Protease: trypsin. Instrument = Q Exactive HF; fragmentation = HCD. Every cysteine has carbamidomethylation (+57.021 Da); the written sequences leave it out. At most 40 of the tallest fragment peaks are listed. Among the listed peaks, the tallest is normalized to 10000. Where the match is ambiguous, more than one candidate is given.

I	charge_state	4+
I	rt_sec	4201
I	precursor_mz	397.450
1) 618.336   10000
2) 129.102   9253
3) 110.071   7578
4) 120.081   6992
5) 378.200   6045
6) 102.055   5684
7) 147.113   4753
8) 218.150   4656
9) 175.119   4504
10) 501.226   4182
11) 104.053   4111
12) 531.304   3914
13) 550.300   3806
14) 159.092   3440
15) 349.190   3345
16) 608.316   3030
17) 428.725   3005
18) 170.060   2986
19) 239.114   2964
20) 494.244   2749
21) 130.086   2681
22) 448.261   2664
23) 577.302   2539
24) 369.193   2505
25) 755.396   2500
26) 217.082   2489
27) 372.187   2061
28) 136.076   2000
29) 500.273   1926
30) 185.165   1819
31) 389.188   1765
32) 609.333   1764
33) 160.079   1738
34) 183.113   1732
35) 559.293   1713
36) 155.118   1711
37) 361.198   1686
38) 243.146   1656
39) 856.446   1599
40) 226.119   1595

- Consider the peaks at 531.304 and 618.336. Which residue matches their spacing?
  Observed 87.032, residue mass 87.032, matched to serine (S).

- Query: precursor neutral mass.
  Multiplying (m/z − 1.00728) by 4 gives a neutral mass of 1585.771 Da.

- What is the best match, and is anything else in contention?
  KNEEVMTHSGLWR
Match confidence: very strong

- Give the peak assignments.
  175.119: y1; 361.198: y2; 531.304: y4; 618.336: y5; 755.396: y6; 378.200: y6²⁺; 856.446: y7; 428.725: y7²⁺; 494.244: y8²⁺; 243.146: b2; 372.187: b3; 501.226: b4; 369.193: y6-H2O²⁺; 226.119: b2-NH3; 239.114: int TH; 102.055: imm E; 104.053: imm M; 110.071: imm H; 159.092: imm W

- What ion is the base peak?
  m/z 618.336 corresponds to y5, i.e. the last 5 residues (SGLWR), charge 1+.

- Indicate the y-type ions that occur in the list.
  y1, y2, y4, y5, y6, y7 and y8.

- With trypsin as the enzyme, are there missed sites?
  Yes: after K1 (1 in all).

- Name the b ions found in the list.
  b2, b3 and b4.